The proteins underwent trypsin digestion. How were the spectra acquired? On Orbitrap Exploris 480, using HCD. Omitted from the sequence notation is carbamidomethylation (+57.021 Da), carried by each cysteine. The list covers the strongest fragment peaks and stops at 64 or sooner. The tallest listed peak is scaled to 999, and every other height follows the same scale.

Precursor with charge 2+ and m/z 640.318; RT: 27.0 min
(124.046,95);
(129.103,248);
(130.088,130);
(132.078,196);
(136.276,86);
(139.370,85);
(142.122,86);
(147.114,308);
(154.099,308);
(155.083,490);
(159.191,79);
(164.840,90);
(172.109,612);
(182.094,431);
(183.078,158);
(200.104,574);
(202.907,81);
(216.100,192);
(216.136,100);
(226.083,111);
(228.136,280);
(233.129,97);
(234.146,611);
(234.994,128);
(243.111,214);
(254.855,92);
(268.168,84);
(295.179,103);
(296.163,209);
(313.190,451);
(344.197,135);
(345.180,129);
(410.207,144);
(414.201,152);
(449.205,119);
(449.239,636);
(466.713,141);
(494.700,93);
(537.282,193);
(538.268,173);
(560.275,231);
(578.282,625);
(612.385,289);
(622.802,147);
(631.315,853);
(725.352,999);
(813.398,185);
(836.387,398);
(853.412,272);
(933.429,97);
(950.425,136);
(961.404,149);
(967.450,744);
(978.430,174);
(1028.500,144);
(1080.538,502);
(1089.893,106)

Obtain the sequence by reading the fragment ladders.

The precursor ion at m/z 640.318 carries charge 2+, so its neutral mass is 1278.621 Da.

Reading from the C-terminal end, the y series starts at water plus a proton (19.018):
y1 147.114: +128.096 = K
y2 234.146: +87.032 = S
y4 449.239: +215.093 = a gap that fits N + T, or Q + S (order open)
y5 578.282: +129.043 = E
y6 725.352: +147.070 = F
y7 853.412: +128.060 = Q
y8 967.450: +114.038 = N
y9 1080.538: +113.088 = L/I
From the end of the y ladder to the whole peptide (MH+): 199.09 = a gap that fits A + Q (order open)

b series, read from the N-terminus, beginning at a proton (1.007):
b2 200.104: +199.097 = a gap that fits A + Q (order open)
b3 313.190: +113.086 = L/I

Reading, N- to C-terminus: [gap 199.097]LNQFE[gap 215.093]SK (unresolved stretches are given as masses). L stands for leucine or isoleucine, which have the same mass.

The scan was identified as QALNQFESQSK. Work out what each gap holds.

QA accounts for the 199.097 gap (calc. 199.096).
SQ accounts for the 215.093 gap (calc. 215.091).
Whole peptide: calculated 1278.620 Da, measured 1278.621.

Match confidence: confident
Assignments:
mz,ion
147.11,y1
234.15,y2
449.24,y4
578.28,y5
725.35,y6
853.41,y7
967.45,y8
1080.54,y9
200.10,b2
313.19,b3
129.10,y1-H2O
130.09,y1-NH3
216.14,y2-H2O
344.20,y3-H2O
345.18,y3-NH3
560.28,y5-H2O
836.39,y7-NH3
950.43,y8-NH3
182.09,b2-H2O
183.08,b2-NH3
295.18,b3-H2O
296.16,b3-NH3
410.21,b4-NH3
537.28,b5-H2O
538.27,b5-NH3
813.40,b7-H2O
172.11,a2
631.32,parent-H2O++
216.10,int SQ
228.14,int LN
243.11,int NQ